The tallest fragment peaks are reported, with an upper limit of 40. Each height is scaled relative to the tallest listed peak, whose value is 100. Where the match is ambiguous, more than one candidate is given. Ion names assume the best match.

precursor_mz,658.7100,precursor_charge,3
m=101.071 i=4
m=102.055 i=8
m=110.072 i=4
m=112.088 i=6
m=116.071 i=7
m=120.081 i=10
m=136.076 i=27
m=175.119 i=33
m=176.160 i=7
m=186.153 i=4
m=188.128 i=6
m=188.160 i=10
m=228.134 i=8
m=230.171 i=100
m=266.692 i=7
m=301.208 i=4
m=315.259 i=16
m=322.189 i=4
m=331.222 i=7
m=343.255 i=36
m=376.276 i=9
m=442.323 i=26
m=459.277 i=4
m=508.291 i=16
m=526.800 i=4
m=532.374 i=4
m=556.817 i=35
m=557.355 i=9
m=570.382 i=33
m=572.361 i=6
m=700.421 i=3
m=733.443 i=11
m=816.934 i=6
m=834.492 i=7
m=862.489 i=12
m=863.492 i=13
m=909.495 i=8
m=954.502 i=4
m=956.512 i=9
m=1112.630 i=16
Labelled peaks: 101.07 immonium Q, 102.06 immonium E, 112.09 immonium R-NH3, 136.08 immonium Y, 175.12 y1, 228.13 internal-VQ, 230.17 cleaved tag, 266.69 y2 2+, 315.26 a1, 343.26 b1, 442.32 b2, 508.29 y6 2+, 532.37 y2, 556.82 y7 2+, 570.38 b3, 733.44 b4, 834.49 a5, 862.49 b5, 863.49 b5 M+1, 1112.63 y7
Proposed sequence: (+229.16)-LVQYEPPQEEK(+229.16)R
Conf.: 99%
PTMs: a TMT 6/10/11-plex tag on the N-terminus and a TMT 6/10/11-plex tag on K11
Chemical formula: C83[13C]8H146N20[15N]2O26
Calculated monoisotopic mass: 1973.0988 Da
Error: +4.8 ppm
Share of listed intensity explained: 77%
Bond coverage: 8 of 11
Protein match: c-Myc-binding protein (Mycbp, Q9EQS3)
Position in protein: 90-101
Order taken from the database: P7-E10

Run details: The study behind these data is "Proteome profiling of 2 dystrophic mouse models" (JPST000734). Sampled organism(s): Mus musculus. Sample conditions: strain: C57BL/6 background; material: tibialis anterior muscle; health: mixed: healthy and Duchenne muscular dystrophy models; time: 80 weeks of age; multiplexed genotypes: wild type, mdx, mdx52 (3 mice each); fraction: IEF fraction 72. The protein sample was treated with trypsin for digestion. Spectra from Q Exactive, fragmentation method HCD.